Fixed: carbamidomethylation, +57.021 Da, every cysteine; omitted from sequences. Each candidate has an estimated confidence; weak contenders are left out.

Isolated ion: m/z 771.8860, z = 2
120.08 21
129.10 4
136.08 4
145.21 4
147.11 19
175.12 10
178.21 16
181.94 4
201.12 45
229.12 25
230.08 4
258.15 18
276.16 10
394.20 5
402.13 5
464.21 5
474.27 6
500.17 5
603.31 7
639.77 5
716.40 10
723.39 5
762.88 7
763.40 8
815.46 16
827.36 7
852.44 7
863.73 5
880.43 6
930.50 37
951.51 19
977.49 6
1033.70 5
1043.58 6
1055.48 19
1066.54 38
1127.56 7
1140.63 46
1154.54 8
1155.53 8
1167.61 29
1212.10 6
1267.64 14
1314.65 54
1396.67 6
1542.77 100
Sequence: EVFTDVEVNVLEK with a sodium ion in place of a proton (+21.982 Da); the site is not settled (fairly high)
Precursor neutral mass: 1541.757 Da
Matched peaks:
120.08 21 imm. F
129.10 4 y1-H2O
136.08 4 ?
145.21 4 ?
147.11 19 y1
175.12 10 ?
178.21 16 ?
181.94 4 ?
201.12 45 a2
229.12 25 b2
230.08 4 ?
258.15 18 y2-H2O
276.16 10 y2
394.20 5 ?
402.13 5 ?
464.21 5 internal-VE[+21.9819]VN
474.27 6 ?
500.17 5 ?
603.31 7 ?
639.77 5 ?
716.40 10 ?
723.39 5 ?
762.88 7 precursor-H2O++
763.40 8 ?
815.46 16 ?
827.36 7 ?
852.44 7 y7
863.73 5 ?
880.43 6 ?
930.50 37 ?
951.51 19 y8
977.49 6 ?
1033.70 5 ?
1043.58 6 ?
1055.48 19 b9
1066.54 38 y9
1127.56 7 ?
1140.63 46 ?
1154.54 8 b10
1155.53 8 ?
1167.61 29 y10
1212.10 6 ?
1267.64 14 b11
1314.65 54 y11
1396.67 6 b12
1542.77 100 precursor

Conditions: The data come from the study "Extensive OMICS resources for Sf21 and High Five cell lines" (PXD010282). The study's record names Spodoptera frugiperda and Trichoplusia ni. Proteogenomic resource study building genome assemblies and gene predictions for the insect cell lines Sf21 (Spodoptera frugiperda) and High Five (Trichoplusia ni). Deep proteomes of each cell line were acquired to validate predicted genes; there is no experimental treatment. Sample details: strain: High Five; material: cells; extract: tryptic peptides, high pH reversed-phase prefractionated; method: MaxQuant Andromeda peak list, HCD FTMS. Digestion enzyme: trypsin. The peak lists were processed by MaxQuant, which moves fragments of known charge to their 1+ m/z.